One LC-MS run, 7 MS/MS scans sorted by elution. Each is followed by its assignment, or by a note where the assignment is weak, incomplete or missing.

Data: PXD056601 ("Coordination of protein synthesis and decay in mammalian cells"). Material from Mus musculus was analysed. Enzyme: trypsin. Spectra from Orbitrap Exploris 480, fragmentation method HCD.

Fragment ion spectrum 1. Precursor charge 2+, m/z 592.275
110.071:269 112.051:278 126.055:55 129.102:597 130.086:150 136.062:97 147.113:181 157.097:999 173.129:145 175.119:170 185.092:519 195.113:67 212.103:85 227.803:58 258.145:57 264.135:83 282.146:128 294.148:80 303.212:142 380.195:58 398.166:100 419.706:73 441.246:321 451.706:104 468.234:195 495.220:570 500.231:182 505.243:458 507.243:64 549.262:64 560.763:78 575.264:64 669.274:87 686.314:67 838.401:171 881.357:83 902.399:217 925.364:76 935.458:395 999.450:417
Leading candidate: SPPPNADPNM(+15.99)K (confidence 99%)
Chemical formula: C49H78N14O18S | Share of listed intensity explained: 77% | Observed mass: 1182.535 Da
Interpreted peaks:
  129.102 y1-18
  130.086 y1-17
  147.113 y1
  157.097 a2
  185.092 b2
  195.113 internal-PP
  212.103 internal-PN
  264.135 b3-18
  282.146 b3
  294.148 y2
  380.195 internal-PPNA
  398.166 internal-PNAD
  419.706 y8-64^2
  441.246 y4-64
  451.706 y8^2
  468.234 y9-64^2
  495.220 internal-PPNAD
  500.231 y9^2
  505.243 y4
  838.401 y8-64
  902.399 y8
  935.458 y9-64
  999.450 y9

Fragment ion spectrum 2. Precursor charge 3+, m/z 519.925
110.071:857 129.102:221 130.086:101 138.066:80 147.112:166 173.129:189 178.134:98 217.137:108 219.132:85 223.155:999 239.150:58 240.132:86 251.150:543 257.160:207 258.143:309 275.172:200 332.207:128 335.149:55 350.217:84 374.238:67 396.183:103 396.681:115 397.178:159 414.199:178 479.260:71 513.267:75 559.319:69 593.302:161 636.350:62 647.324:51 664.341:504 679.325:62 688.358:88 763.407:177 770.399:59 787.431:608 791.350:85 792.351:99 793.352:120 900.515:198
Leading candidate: SLASQSSDDHLNKR (confidence 55%); else LGNFFITDNM(+15.99)ELK (confidence 10%)
More than one peptide fits the precursor and some of the fragments.
Observed mass: 1556.753 Da
Interpreted peaks (top candidate):
  110.071 immonium H
  173.129 a2
  257.160 y4-17^2
  679.325 y12^2

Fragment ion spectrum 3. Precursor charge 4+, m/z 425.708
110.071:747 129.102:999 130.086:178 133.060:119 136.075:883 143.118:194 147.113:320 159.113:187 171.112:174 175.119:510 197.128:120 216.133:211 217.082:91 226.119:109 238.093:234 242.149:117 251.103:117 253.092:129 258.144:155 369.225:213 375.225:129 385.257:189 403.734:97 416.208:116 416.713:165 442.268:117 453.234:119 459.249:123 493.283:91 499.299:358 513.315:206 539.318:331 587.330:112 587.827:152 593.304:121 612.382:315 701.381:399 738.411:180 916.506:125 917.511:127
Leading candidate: DQENKYQASHPNLR (confidence 60%)
Observed mass: 1698.803 Da
Interpreted peaks:
  110.071 immonium H
  136.075 immonium Y
  175.119 y1
  453.234 y8-17^2
  499.299 y4
Likely also present: LGAAPPPTK/2 at m/z 426.25, with y1 147.113, b2 171.112, b3 242.149, y4 442.268, y5 539.318, y8 738.411

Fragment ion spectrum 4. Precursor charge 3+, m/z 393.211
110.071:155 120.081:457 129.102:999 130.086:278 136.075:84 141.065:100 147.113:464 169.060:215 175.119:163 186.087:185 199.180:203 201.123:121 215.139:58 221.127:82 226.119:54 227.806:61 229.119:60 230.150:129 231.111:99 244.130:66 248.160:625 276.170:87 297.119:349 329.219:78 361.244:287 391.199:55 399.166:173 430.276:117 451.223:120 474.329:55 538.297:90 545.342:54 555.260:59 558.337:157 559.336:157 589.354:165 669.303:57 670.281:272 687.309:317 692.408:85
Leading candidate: no peptide assigned
Observed mass: 1176.611 Da

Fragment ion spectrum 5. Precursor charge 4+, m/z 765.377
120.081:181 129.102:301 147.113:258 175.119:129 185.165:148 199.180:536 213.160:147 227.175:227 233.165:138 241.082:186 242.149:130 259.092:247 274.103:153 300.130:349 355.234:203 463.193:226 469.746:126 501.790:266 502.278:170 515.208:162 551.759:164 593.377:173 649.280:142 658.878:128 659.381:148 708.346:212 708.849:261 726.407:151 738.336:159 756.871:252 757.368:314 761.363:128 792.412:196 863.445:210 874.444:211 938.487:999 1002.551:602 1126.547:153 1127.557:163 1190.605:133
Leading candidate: LLQIIDRDGEEEEEEEEPLDESSVKK (confidence 60%)
Observed mass: 3057.479 Da
Interpreted peaks:
  129.102 y1-18
  147.113 y1
  199.180 a2
  227.175 b2
  355.234 b3
  659.381 y6-18
  792.412 y7
  1002.551 y9

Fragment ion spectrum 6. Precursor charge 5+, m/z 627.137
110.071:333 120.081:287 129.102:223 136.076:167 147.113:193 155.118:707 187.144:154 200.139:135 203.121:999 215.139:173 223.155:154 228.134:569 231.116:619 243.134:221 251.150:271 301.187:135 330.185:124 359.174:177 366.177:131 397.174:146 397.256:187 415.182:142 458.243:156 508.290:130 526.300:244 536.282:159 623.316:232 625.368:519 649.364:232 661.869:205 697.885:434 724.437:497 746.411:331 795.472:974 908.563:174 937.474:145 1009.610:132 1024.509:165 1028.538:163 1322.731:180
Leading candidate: VMVQINTSGEDSKHGLLPSETIAVVEHIK (confidence 90%)
Chemical formula: C136H227N37O45S | Share of listed intensity explained: 69% | Observed mass: 3130.649 Da
Interpreted peaks:
  110.071 immonium H
  129.102 y1-18
  147.113 y1
  187.144 internal-TI-28
  200.139 internal-VQ-28
  203.121 a2
  215.139 internal-TI
  223.155 internal-HI-28
  228.134 internal-VQ
  231.116 b2
  251.150 internal-HI
  330.185 b3
  359.174 internal-MVQ
  366.177 internal-VEH
  397.256 y3
  415.182 internal-PSET
  458.243 b4
  508.290 y4-18
  526.300 y4
  625.368 y5
  661.869 y12^2
  724.437 y6
  795.472 y7
  908.563 y8
  1009.610 y9
  1322.731 y12

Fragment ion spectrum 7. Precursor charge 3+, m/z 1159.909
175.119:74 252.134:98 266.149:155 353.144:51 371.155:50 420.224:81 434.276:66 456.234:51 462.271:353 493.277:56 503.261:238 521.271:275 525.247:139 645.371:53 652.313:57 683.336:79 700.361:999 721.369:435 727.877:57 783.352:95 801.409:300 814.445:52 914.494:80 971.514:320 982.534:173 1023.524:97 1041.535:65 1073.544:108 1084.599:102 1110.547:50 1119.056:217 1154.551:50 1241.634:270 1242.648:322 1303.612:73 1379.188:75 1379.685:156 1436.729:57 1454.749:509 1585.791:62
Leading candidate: GAMPPAPVPPGTPAPPGPATMMPDGTLGLTPPTTER (confidence 90%)
Chemical formula: C153H245N39O47S3 | Share of listed intensity explained: 81% | Observed mass: 3476.705 Da
Interpreted peaks:
  175.119 y1
  252.134 internal-PPG
  266.149 internal-PPA
  371.155 internal-PDGT
  420.224 internal-PAPPG
  462.271 internal-PPAPV
  521.271 internal-PPGTPA
  525.247 b6
  683.336 y6-17
  700.361 y6
  721.369 b8
  727.877 y14^2
  801.409 y7
  914.494 y8
  971.514 y9
  1073.544 b12
  1084.599 y10
  1119.056 y22^2
  1241.634 b14
  1242.648 b14 iso1
  1379.188 y28^2
  1379.685 y28^2 iso1
  1436.729 y14-18
  1454.749 y14
  1585.791 y15